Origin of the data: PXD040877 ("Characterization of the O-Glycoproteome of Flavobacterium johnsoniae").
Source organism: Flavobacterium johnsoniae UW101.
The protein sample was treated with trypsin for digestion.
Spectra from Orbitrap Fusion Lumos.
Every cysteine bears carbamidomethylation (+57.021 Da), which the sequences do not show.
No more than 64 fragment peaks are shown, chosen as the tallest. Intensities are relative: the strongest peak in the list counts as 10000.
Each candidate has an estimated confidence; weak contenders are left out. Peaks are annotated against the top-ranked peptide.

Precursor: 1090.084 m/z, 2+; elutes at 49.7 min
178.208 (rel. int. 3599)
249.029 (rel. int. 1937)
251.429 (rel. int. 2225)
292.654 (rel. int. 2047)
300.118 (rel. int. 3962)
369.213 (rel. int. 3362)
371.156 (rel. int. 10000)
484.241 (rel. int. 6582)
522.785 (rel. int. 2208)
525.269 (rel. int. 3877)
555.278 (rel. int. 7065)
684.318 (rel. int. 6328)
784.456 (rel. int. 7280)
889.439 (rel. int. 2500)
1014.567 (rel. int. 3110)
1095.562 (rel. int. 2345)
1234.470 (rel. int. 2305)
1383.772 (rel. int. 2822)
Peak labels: 371.156: b4, 784.456: y7, 555.278: b6, 484.241: b5, 684.318: b7, 300.118: b3, 525.269: int(PEANI), 1095.562: b11
Potential peptides:
- [Delta:H(2)C(2)]-TGDALAELGQLATQPEANIIK (confidence 40%)